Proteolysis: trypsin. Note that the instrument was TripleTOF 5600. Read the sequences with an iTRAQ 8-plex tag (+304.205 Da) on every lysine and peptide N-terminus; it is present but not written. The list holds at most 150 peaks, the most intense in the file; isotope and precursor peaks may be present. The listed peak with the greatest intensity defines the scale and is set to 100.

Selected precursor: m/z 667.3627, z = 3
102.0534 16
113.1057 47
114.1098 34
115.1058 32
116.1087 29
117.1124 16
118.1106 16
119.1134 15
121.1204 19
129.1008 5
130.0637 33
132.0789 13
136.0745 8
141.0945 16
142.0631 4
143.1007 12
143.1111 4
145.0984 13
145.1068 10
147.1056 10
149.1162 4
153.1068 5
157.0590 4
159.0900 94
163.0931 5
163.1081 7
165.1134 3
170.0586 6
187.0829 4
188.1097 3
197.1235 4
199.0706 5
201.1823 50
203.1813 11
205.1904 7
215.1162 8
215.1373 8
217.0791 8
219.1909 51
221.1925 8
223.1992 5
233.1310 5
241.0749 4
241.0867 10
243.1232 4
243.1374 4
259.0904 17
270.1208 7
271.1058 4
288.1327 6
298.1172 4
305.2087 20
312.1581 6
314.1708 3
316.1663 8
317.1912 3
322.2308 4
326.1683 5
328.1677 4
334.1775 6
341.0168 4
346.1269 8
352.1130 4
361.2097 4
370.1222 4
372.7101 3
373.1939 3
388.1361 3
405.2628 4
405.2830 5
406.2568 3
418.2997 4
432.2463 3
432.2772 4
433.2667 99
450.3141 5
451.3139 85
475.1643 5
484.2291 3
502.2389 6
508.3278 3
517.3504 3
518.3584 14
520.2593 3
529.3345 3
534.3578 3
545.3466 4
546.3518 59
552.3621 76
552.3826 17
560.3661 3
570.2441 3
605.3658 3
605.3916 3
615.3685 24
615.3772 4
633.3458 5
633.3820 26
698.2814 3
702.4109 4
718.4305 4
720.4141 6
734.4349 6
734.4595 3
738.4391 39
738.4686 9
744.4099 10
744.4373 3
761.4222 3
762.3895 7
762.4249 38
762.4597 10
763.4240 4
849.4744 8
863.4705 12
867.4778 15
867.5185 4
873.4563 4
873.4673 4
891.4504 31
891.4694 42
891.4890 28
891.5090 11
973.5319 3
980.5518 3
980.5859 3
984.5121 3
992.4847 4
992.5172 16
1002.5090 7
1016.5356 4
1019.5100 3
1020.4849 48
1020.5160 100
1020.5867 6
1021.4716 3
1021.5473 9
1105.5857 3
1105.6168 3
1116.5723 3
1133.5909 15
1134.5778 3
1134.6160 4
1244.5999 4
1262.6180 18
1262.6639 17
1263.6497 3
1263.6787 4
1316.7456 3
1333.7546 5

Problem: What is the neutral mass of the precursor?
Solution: Neutral mass = 3 × (m/z − 1.00728) = 1999.066 Da.

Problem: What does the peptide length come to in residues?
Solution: Its length is 11 residues.

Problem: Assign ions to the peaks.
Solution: imm. E (102.0534); reporter (113.1057); reporter (114.1098); reporter (115.1058); reporter (116.1087); reporter (117.1124); reporter (118.1106); reporter (119.1134); reporter (121.1204); imm. W (159.0900); int(SE-H2O) (199.0706); int(SE) (217.0791); int(EE) (259.0904); int(WT-H2O) (270.1208); int(WT) (288.1327); cleaved tag (305.2087); y3-NH3++ (361.2097); b1+ (433.2667); y1+ (451.3139); int(SEEE) (475.1643); a2+ (518.3584); y2-H2O+ (534.3578); b2+ (546.3518); y2+ (552.3621); a3+ (605.3916); b3-H2O+ (615.3772); b3+ (633.3820); a4+ (734.4349); y3+ (738.4391); b4-H2O+ (744.4099); b4+ (762.4249); b4+ isotope (763.4240); y4-H2O+ (849.4744); a5+ (863.4705); y4+ (867.4778); b5-H2O+ (873.4673); b5+ (891.4694); a6+ (992.5172); b6-H2O+ (1002.5090); b6+ (1020.5160); b7-NH3+ (1116.5723); b7+ (1133.5909); b8+ (1262.6180)

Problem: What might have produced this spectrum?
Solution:
- QLSEEEIEWTK, 0.99

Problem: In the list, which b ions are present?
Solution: b1, b2, b3, b4, b5, b6, b7 and b8.

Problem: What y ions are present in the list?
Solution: y1, y2, y3 and y4.

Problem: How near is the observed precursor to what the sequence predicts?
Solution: The error is -3.0 ppm relative to the theoretical m/z of 667.3647.